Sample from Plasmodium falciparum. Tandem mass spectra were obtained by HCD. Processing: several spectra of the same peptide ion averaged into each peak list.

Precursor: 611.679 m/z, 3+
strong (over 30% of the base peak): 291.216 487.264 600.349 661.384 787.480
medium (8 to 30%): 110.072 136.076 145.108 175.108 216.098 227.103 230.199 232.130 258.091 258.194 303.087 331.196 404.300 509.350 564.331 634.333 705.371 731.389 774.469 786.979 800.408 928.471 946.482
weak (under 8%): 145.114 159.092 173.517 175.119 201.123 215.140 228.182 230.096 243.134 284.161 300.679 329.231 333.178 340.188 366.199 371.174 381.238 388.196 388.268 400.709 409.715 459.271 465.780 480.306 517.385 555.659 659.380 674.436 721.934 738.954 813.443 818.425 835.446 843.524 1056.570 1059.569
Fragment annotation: y1 = 291.216, y2 = 404.300, y3 = 564.331, y4 = 661.384, y4 2+ = 331.196, y5 = 774.469, b2 = 388.196, b3 = 487.264, b4 = 600.349, b5 = 731.389, b6 = 818.425, b7 = 946.482, b8 = 1059.569, b6-H2O = 800.408, b7-H2O = 928.471, a3 = 459.271, internal SQ = 216.098, internal PC(+57.02)-CO = 230.096, internal PC(+57.02) = 258.091, internal LPC(+57.02) = 371.174, tag ion = 145.108
Possible identities: {"(+144.10)-ENVIMSQILPC(+57.02)IK(+144.10)": "confident, 99%"}
Elemental formula: C75[13C]6H141N19[15N]2O22S2; Calculated mass: 1832.0143 Da; Share of listed intensity explained: 57%; Bonds covered: 11 of 12; Residues the ladder does not order: E1-N2